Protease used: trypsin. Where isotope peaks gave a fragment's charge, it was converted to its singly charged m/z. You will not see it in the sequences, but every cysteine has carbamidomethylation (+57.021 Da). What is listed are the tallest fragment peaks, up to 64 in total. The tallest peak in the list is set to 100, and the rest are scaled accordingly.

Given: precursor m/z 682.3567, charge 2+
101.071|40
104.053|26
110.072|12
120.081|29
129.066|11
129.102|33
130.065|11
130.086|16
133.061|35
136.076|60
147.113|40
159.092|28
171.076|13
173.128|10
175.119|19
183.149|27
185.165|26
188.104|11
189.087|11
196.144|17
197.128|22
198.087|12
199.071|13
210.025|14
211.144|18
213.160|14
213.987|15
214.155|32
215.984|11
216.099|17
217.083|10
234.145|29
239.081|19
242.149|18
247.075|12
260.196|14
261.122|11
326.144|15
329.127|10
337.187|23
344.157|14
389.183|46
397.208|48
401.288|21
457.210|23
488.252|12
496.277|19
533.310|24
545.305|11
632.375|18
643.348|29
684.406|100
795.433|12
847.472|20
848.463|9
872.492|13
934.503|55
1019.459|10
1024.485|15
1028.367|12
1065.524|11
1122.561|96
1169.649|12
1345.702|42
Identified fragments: 101.071 -> a1, 104.053 -> imm. M, 136.076 -> imm. Y, 175.119 -> y1, 214.155 -> a2, 242.149 -> b2, 389.183 -> LGMS internal, 397.208 -> PADL internal, 401.288 -> y3, 684.406 -> y6, 847.472 -> y7, 934.503 -> y8, 1122.561 -> y10
Leading candidate: QLGMSYPADLLR [almost certain, 99%]
Mods: none; Chemical formula: C60H98N16O18S; Monoisotopic mass: 1362.6966 Da; Mass error: +1.7 ppm; Explained intensity: 39%; Bond coverage: 6 of 11; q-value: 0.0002; Observed mass: 1362.699 Da